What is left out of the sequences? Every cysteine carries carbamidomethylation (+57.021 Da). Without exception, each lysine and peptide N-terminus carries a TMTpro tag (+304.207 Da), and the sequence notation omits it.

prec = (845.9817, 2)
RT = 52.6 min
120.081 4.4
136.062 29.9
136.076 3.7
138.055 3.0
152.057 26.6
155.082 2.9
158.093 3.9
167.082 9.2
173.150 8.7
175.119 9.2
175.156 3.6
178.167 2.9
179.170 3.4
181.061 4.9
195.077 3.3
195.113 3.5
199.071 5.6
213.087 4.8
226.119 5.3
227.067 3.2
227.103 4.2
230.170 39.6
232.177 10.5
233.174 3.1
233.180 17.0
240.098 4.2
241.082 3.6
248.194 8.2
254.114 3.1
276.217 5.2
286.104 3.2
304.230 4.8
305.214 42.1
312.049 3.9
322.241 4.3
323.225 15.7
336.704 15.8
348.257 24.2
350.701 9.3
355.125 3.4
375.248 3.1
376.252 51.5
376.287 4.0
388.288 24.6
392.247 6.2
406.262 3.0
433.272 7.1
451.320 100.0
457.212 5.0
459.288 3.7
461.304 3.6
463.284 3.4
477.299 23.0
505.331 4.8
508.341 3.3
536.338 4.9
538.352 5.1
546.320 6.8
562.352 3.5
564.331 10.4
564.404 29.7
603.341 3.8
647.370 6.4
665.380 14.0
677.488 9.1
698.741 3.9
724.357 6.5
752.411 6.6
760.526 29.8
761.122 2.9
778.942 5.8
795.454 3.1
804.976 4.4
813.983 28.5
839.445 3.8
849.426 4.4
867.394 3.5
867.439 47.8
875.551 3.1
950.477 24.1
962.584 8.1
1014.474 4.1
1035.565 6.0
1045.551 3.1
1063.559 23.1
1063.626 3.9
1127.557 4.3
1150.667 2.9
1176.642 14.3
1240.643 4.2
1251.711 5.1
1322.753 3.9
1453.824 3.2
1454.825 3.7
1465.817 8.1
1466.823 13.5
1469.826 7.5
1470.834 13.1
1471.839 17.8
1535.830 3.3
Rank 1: ATSTSDM(ox)LLK, 0.99
Modified residues: oxidation on M7
Monoisotopic mass: 1689.9468 Da
Mass error: +1.2 ppm
Matched intensity: 52%
From protein: Pre-mRNA-splicing factor RBM22 (Rbm22, Q8BHS3)
Protein positions: 140-149
Stretches of unproven order: none
Assigned peaks: 451.320 y1, 376.252 b1, 867.439 b6, 305.214 cleaved tag, 760.526 y4-CH4SO, 564.404 y2, 813.983 precursor-CH4SO^2+, 348.257 a1, 950.477 b7-CH4SO, 1063.559 b8-CH4SO, 477.299 b2, 1176.642 b9-CH4SO, 665.380 b4, 564.331 b3, 677.488 y3, 962.584 y6-CH4SO, 546.320 b3-H2O, 752.411 b5, 647.370 b4-H2O, 1251.711 y9-CH4SO, 536.338 a3, 849.426 b6-H2O, 1127.557 b8, 1240.643 b9, 1014.474 b7, 1063.626 y7-CH4SO, 839.445 a6, 459.288 b2-H2O, 875.551 y5-CH4SO, 1150.667 y8-CH4SO

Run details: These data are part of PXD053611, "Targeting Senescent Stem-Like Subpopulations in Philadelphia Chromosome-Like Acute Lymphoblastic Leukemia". Sample origin: Mus musculus. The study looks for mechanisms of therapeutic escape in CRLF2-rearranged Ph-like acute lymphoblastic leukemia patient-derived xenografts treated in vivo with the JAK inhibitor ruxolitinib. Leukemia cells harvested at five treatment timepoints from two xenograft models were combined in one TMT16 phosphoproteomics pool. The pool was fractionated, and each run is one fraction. Proteolysis: trypsin. Measured on Q Exactive HF (HCD).